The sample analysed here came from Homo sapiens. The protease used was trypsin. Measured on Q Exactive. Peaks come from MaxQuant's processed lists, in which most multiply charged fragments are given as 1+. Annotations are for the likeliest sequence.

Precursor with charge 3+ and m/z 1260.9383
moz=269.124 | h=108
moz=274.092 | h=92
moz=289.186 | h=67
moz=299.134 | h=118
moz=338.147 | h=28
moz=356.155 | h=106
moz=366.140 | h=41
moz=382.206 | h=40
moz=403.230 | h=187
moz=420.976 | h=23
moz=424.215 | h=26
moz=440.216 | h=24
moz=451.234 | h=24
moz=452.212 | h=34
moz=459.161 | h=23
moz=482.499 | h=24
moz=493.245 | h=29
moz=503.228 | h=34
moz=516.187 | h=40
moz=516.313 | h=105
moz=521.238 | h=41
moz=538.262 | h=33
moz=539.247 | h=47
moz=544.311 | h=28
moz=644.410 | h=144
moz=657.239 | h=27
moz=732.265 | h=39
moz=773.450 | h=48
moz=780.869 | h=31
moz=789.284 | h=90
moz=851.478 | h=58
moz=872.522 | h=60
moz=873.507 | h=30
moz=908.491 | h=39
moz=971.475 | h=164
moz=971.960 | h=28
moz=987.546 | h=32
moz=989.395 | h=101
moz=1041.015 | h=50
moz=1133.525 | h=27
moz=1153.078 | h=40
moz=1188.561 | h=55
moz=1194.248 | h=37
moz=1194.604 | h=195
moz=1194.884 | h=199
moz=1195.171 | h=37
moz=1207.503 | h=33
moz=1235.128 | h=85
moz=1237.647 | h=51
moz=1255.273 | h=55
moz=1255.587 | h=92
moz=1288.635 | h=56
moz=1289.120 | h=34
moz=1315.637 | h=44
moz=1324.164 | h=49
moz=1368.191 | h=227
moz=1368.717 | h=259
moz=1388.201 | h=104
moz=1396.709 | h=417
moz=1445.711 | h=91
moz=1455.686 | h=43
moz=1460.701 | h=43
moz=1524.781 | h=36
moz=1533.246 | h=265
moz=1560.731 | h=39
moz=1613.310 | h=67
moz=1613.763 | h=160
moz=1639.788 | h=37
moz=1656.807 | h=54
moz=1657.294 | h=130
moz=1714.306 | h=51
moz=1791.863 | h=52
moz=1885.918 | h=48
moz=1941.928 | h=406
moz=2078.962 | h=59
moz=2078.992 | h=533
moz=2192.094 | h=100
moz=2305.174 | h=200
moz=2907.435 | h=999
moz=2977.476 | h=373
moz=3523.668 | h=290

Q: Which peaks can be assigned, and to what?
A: y3 +AAK 289.186; y4 +N 403.230; y5 +L 516.313; y6 +K 644.410; y7 +E 773.450; y8 +V 872.522; y9 +D 987.546; y11 +YS 1237.647; y13 +YC(+57.02) 1560.731; y13²⁺ 780.869; y17 1941.928; y17²⁺ 971.475; y18 +H 2078.992; y19 +I 2192.094; y20 +L 2305.174; y20²⁺ 1153.078; y24²⁺ 1368.191; y25²⁺ +G 1396.709; y26 +N(+0.98) 2907.435; y28²⁺ +SA 1533.246; y30²⁺ +SC(+57.02) 1656.807; y32 +PN 3523.668; b10 989.395; y25-NH3²⁺ 1388.201; y26-NH3²⁺ 1445.711; b5-H2O 451.234; b5-NH3 452.212; b6-H2O 538.262; b6-NH3 539.247; p-NH3³⁺ 1255.273; int(GPN) 269.124; int(PNS) 299.134; int(GPNS) 356.155; int(LGPN) 382.206; int(PGLYL) 544.311

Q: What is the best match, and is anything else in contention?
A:
* SLGPNSC(+57.02)SAN(+0.98)GPGLYLIHGPNLYC(+57.02)YSDVEKLNAAK | 95%

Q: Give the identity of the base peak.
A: For m/z 2907.435, the assignment is y26: the last 26 residues (NGPGLYLIHGPNLYCYSDVEKLNAAK), charge 1+.

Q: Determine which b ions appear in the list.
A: b10.

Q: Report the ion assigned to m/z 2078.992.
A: The annotation at m/z 2078.992 is y18, which stands for the last 18 residues (HGPNLYCYSDVEKLNAAK), charge 1+.

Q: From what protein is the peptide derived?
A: Hemopexin (HPX, P02790), residues 412 to 446.